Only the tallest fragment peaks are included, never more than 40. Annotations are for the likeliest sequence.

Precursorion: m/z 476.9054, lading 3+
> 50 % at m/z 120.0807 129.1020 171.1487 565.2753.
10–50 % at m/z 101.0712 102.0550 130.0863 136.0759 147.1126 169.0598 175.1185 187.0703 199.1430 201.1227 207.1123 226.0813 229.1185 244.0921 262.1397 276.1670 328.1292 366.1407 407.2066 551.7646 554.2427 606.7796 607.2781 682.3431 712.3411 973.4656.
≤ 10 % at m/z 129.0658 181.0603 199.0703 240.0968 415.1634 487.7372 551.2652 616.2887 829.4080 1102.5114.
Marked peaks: y1 147.1126, y2 262.1397, y4 554.2427, y5 682.3431, y6 829.4080, y8 973.4656, y10²⁺ 551.2652, b2 199.1430, y1-H2O 129.1020, y1-NH3 130.0863, y11-H2O²⁺ 606.7796, y11-NH3²⁺ 607.2781, a2 171.1487, internal GA-CO 101.0712, internal GA 129.0658, internal EG-H2O 169.0598, internal EG 187.0703, internal VE-CO 201.1227, internal VE 229.1185, immonium E 102.0550, immonium F 120.0807, immonium Y 136.0759
Leading candidate: VVEGAGSFKYEDK (almost certain)
Mods: none; Chemical formula: C64H97N15O22; Bond coverage: 8 of 12; From protein: LOW QUALITY PROTEIN: apolipophorins-like (LOC103505251, A0A3Q0IJI9); Location: 1730-1742; Observed mass: 1427.694 Da

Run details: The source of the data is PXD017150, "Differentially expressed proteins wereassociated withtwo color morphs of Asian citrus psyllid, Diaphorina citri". The sample was obtained from Diaphorina citri. Enzyme: trypsin. What were the spectra measured on? Q Exactive.